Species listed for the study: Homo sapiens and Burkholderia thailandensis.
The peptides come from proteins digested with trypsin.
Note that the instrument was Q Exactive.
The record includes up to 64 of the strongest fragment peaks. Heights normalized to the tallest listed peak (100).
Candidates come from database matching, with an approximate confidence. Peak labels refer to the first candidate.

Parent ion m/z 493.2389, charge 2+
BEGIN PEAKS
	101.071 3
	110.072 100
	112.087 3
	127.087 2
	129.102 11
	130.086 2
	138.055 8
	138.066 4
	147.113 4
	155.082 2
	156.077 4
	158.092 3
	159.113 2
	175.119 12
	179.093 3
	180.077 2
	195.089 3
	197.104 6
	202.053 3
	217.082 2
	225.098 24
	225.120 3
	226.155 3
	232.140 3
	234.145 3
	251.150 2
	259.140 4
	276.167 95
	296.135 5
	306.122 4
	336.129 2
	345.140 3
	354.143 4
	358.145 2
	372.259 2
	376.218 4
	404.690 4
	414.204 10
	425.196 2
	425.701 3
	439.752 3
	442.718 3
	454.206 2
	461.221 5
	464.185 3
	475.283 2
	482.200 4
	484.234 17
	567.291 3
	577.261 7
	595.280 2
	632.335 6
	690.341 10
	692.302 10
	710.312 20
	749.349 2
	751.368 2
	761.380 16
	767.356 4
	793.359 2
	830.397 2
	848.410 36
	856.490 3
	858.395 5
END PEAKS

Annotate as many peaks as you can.
immonium Q 101.071
immonium H 110.072
immonium R-NH3 112.087
y1-NH3 158.092
y1 175.119
a2 197.104
int. SE 217.082
b2 225.098
y2-NH3 259.140
y2 276.167
b3-H2O 336.129
int. SEQ 345.140
b3 354.143
a4 454.206
b4-H2O 464.185
b4 482.200
prec-H2O++ 484.234
a5 567.291
b5 595.280
y5 632.335
b6-H2O 692.302
b6 710.312
y6 761.380
y7-H2O 830.397
y7 848.410

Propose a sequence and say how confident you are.
HSEQLDTR (99%)

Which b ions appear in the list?
b2, b3, b4, b5 and b6.

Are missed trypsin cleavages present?
It has none.

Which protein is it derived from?
Hsp33 family protein (C7S16_1307, A0AAW9D692, Burkholderia thailandensis), residues 160 to 167.